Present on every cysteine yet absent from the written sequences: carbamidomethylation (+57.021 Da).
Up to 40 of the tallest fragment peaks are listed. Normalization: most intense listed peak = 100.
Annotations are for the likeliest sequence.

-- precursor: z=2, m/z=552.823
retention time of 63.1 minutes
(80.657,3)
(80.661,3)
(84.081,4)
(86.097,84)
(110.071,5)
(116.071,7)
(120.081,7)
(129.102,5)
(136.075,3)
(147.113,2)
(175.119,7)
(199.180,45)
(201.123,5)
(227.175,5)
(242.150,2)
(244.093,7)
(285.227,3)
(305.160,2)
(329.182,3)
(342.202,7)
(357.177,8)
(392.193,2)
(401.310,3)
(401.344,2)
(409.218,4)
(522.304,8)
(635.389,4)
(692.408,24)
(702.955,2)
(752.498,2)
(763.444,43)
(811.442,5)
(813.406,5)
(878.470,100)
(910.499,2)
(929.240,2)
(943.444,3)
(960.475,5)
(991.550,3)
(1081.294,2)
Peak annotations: 175.119 is y1 | 409.218 is y3 | 522.304 is y4 | 635.389 is y5 | 692.408 is y6 | 763.444 is y7 | 878.470 is y8 | 991.550 is y9 | 227.175 is b2 | 342.202 is b3 | 305.160 is y2-NH3 | 392.193 is y3-NH3 | 199.180 is a2 | 201.123 is int IS | 242.150 is int AGL | 244.093 is int DAG | 357.177 is int IDAG | 86.097 is immonium L/I | 120.081 is immonium F
Putative peptide: LIDAGLISFR
Assignment confidence: 0.99
Alternative assignments: none
Mods: none; Molecular formula: C51H85N13O14; Theoretical neutral mass: 1103.6339 Da; Bonds covered: 8 of 9; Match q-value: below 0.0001; Protein match: Stress-induced-phosphoprotein 1 (G4VPU9); Neutral mass: 1103.631 Da

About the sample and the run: Source species: Schistosoma mansoni. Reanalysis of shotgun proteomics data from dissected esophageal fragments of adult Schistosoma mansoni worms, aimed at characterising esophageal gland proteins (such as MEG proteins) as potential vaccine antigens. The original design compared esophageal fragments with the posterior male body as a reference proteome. Recorded for this sample: material: esophageal fragment of adult worm; time: adult, 45 days after mouse infection. Protein digestion was performed with trypsin. Instrument of acquisition: Q Exactive HF.